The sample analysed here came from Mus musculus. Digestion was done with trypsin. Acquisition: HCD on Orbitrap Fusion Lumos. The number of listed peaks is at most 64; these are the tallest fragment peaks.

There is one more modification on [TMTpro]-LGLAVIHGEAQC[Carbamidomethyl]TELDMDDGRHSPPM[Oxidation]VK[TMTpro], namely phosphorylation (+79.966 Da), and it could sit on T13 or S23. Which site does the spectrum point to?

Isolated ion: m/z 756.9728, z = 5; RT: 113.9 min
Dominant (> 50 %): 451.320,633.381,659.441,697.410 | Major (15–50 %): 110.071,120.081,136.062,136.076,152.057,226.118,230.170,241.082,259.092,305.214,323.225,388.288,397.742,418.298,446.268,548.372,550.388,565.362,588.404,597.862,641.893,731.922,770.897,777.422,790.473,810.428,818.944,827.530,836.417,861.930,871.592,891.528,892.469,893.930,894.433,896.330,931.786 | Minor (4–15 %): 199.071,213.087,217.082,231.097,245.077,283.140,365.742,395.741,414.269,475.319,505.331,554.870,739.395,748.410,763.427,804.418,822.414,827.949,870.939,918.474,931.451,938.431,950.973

S23 fits b13^2 at 827.949 and b14^2 at 892.469; the alternative, T13, fails to. The site is S23: [TMTpro]-LGLAVIHGEAQC[Carbamidomethyl]TELDMDDGRHS[Phospho]PPM[Oxidation]VK[TMTpro].

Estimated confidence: 99%
Annotation: 451.320 y1, 550.388 y2, 397.742 y4^2, 891.528 y5, 446.268 y5^2, 418.298 b1, 475.319 b2, 588.404 b3, 659.441 b4, 871.592 b6, 597.862 b9^2, 633.381 b10^2, 697.410 b11^2, 777.422 b12^2, 827.949 b13^2, 892.469 b14^2, 365.742 y4-64^2, 827.530 y5-64, 414.269 y5-64^2, 770.897 y11-98^2, 836.417 y12-98^2, 893.930 y13-98^2, 818.944 b13-18^2, 213.087 internal-TE-18, 231.097 internal-TE, 110.071 immonium H, 305.214 whole tag, 894.433 y13-98^2 13C